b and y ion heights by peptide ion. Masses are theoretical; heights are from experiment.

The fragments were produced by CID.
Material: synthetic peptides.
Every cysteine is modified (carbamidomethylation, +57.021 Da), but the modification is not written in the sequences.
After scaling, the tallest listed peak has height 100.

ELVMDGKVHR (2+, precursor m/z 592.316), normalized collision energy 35
175.119,11.4 = y(1)
243.134,22.9 = b(2)
298.685,11.4 = y(5) 2+
312.178,22.9 = y(2)
342.202,17.1 = b(3)
356.198,8.6 = y(6) 2+
411.246,28.6 = y(3)
421.719,40.0 = y(7) 2+
471.253,100.0 = y(8) 2+
505.260,8.6 = b(9) 2+
527.795,54.3 = y(9) 2+
539.341,8.6 = y(4)
596.363,28.6 = y(5)
711.390,57.1 = y(6)
773.386,5.7 = b(7)
842.430,82.9 = y(7)
872.455,8.6 = b(8)
941.499,28.6 = y(8)
1009.514,25.7 = b(9)

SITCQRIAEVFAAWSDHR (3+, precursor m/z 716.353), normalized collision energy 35
302.171,3.8 = b(3)
312.178,30.8 = y(2)
350.662,5.8 = y(5) 2+
373.684,7.7 = b(6) 2+
386.180,7.7 = y(6) 2+
421.699,5.8 = y(7) 2+
427.205,9.6 = y(3)
430.226,3.8 = b(7) 2+
462.202,3.8 = b(4)
465.745,15.4 = b(8) 2+
495.233,11.5 = y(8) 2+
514.237,30.8 = y(4)
530.266,19.2 = b(9) 2+
544.767,13.5 = y(9) 2+
579.800,32.7 = b(10) 2+
590.260,17.3 = b(5)
609.289,11.5 = y(10) 2+
644.807,44.2 = y(11) 2+
653.335,28.9 = b(11) 2+
688.853,69.2 = b(12) 2+
700.316,100.0 = y(5)
701.349,57.7 = y(12) 2+
724.372,9.6 = b(13) 2+
746.361,9.6 = b(6)
771.353,61.5 = y(6)
779.400,13.5 = y(13) 2+
817.411,23.1 = b(14) 2+
842.390,53.9 = y(7)
843.429,30.8 = y(14) 2+
859.445,17.3 = b(7)
860.927,13.5 = b(15) 2+
918.441,28.9 = b(16) 2+
923.444,13.5 = y(15) 2+
930.483,32.7 = b(8)
973.968,48.1 = y(16) 2+
986.970,17.3 = b(17) 2+
989.459,30.8 = y(8)
1030.510,3.8 = y(17) 2+
1059.525,17.3 = b(9)
1088.527,3.8 = y(9)
1158.594,23.1 = b(10)
1217.570,3.8 = y(10)
1305.662,5.8 = b(11)
1376.699,3.8 = b(12)
1447.736,5.8 = b(13)

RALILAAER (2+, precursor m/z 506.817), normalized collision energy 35
175.119,42.7 = y(1)
228.146,2.2 = b(2)
304.162,3.4 = y(2)
319.721,3.4 = b(6) 2+
336.706,2.2 = y(6) 2+
341.230,6.7 = b(3)
355.240,3.4 = b(7) 2+
375.199,5.6 = y(3)
393.248,4.5 = y(7) 2+
419.761,1.1 = b(8) 2+
428.766,2.2 = y(8) 2+
446.236,13.5 = y(4)
454.314,18.0 = b(4)
559.320,21.4 = y(5)
567.398,27.0 = b(5)
638.435,43.8 = b(6)
672.404,19.1 = y(6)
709.472,41.6 = b(7)
785.488,27.0 = y(7)
838.515,100.0 = b(8)
856.525,54.0 = y(8)

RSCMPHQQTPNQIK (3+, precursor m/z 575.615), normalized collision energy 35
260.197,6.0 = y(2)
300.179,3.0 = y(5) 2+
316.636,1.0 = b(5) 2+
350.703,1.0 = y(6) 2+
385.165,21.0 = b(6) 2+
388.255,2.0 = y(3)
404.171,6.0 = b(3)
449.195,59.0 = b(7) 2+
478.762,6.0 = y(8) 2+
502.298,7.0 = y(4)
513.224,33.0 = b(8) 2+
535.212,27.0 = b(4)
547.291,4.0 = y(9) 2+
563.748,42.0 = b(9) 2+
595.817,10.0 = y(10) 2+
599.351,31.0 = y(5)
632.264,5.0 = b(5)
661.338,3.0 = y(11) 2+
669.296,24.0 = b(11) 2+
700.399,27.0 = y(6)
733.325,100.0 = b(12) 2+
741.353,4.0 = y(12) 2+
769.323,53.0 = b(6)
784.869,3.0 = y(13) 2+
789.867,44.0 = b(13) 2+
828.457,23.0 = y(7)
897.382,4.0 = b(7)
956.516,11.0 = y(8)
1025.440,4.0 = b(8)
1093.575,1.0 = y(9)
1126.488,5.0 = b(9)

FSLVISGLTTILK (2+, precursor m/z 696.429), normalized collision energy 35
235.108,2.0 = b(2)
260.197,5.0 = y(2)
348.192,10.0 = b(3)
373.281,4.0 = y(3)
447.260,28.0 = b(4)
474.329,20.0 = y(4)
560.344,20.0 = b(5)
575.376,17.0 = y(5)
579.379,7.0 = y(11) 2+
647.376,15.0 = b(6)
688.460,10.0 = y(6)
704.398,2.0 = b(7)
745.482,63.0 = y(7)
817.482,7.0 = b(8)
832.514,98.0 = y(8)
918.529,8.0 = b(9)
945.598,100.0 = y(9)
1019.577,2.0 = b(10)
1044.666,24.0 = y(10)
1132.661,3.0 = b(11)
1157.750,7.0 = y(11)
1245.745,5.0 = b(12)

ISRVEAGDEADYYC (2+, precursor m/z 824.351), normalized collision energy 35
342.112,50.0 = y(2)
357.224,6.0 = b(3)
456.293,6.0 = b(4)
479.235,2.0 = b(9) 2+
505.175,19.0 = y(3)
572.267,5.0 = b(11) 2+
585.336,29.0 = b(5)
620.202,10.0 = y(4)
653.799,14.0 = b(12) 2+
656.373,20.0 = b(6)
691.239,14.0 = y(5)
713.394,9.0 = b(7)
724.293,2.0 = y(12) 2+
735.331,44.0 = b(13) 2+
767.809,3.0 = y(13) 2+
828.421,6.0 = b(8)
935.309,3.0 = y(7)
957.464,23.0 = b(9)
992.330,9.0 = y(8)
1028.501,34.0 = b(10)
1063.367,20.0 = y(9)
1143.528,47.0 = b(11)
1192.410,5.0 = y(10)
1291.478,6.0 = y(11)
1306.591,100.0 = b(12)
1469.654,58.0 = b(13)

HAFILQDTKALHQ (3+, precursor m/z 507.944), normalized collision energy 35
147.076,7.0 = y(1)
209.103,30.0 = b(2)
284.135,12.0 = y(2)
291.674,3.0 = b(5) 2+
298.679,3.0 = y(5) 2+
349.203,59.0 = y(6) 2+
356.172,12.0 = b(3)
397.219,6.0 = y(3)
406.717,3.0 = y(7) 2+
463.740,2.0 = b(8) 2+
468.257,26.0 = y(4)
469.256,37.0 = b(4)
470.746,5.0 = y(8) 2+
527.288,17.0 = y(9) 2+
563.306,9.0 = b(10) 2+
582.340,26.0 = b(5)
583.830,11.0 = y(10) 2+
596.352,11.0 = y(5)
619.848,12.0 = b(11) 2+
657.364,100.0 = y(11) 2+
688.378,86.0 = b(12) 2+
692.883,54.0 = y(12) 2+
697.399,31.0 = y(6)
710.398,9.0 = b(6)
812.426,18.0 = y(7)
825.425,35.0 = b(7)
926.473,5.0 = b(8)
940.485,4.0 = y(8)
1053.569,3.0 = y(9)
1054.568,2.0 = b(9)
1238.689,3.0 = b(11)